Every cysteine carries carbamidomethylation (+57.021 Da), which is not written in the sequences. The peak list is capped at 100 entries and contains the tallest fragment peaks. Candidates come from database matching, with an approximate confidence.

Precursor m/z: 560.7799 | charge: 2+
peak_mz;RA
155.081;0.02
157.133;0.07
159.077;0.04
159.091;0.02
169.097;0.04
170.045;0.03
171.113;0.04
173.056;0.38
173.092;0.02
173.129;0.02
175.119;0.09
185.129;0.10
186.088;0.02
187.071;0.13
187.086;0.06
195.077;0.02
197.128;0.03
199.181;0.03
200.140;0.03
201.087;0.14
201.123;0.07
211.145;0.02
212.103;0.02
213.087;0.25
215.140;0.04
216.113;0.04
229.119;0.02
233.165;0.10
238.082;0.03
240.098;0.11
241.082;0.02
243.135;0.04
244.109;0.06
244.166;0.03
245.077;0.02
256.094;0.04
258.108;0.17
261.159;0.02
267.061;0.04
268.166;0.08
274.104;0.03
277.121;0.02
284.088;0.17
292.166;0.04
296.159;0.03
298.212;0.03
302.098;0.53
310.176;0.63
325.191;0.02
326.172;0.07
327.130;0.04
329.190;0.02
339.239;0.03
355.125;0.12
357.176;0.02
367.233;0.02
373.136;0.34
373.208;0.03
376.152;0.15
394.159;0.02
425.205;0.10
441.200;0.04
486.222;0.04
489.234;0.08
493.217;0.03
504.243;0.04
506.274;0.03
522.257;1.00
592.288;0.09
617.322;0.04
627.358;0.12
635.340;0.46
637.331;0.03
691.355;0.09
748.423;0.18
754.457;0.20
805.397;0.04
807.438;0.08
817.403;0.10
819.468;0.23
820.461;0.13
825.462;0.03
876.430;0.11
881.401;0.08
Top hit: DGEAILPDYK [near certain, 99%]
Modified residues: none
Elemental formula: C50H77N11O18
Monoisotopic mass: 1119.5448 Da
Share of listed intensity explained: 69%
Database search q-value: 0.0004
Neutral mass: 1119.545 Da
Peak labels: 157.133 = internal AI-28, 159.077 = internal GE-28, 173.056 = b2, 173.092 = internal EA-28, 185.129 = internal AI, 187.071 = internal GE, 201.087 = internal EA, 211.145 = internal LP, 213.087 = internal PD, 240.098 = internal GEA-18, 258.108 = internal GEA, 274.104 = a3, 284.088 = b3-18, 292.166 = y2-18, 298.212 = internal AIL, 302.098 = b3, 310.176 = y2, 326.172 = internal LPD, 355.125 = b4-18, 373.136 = b4, 376.152 = internal PDY, 425.205 = y3, 486.222 = b5, 489.234 = internal LPDY, 504.243 = y4-18, 522.257 = y4, 635.340 = y5, 748.423 = y6, 819.468 = y7

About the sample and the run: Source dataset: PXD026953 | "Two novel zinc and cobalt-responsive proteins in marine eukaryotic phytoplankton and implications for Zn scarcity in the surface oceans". The study asks how marine diatoms respond at the proteome level to scarce zinc and cobalt, and identifies two Zn/Co responsive proteins (ZCRP-A and ZCRP-B). In this dataset, Thalassiosira pseudonana cultures grown with added zinc (no cobalt) or with a range of added cobalt (no zinc) were analysed by label-free global proteomics. Recorded for this sample: organism: Thalassiosira pseudonana; strain: CCMP1335; material: whole cells; treatment: cobalt added (no zinc); time: log phase; medium: EDTA-buffered trace metal seawater medium. The peptides result from digestion with trypsin. Acquisition instrument: Q Exactive.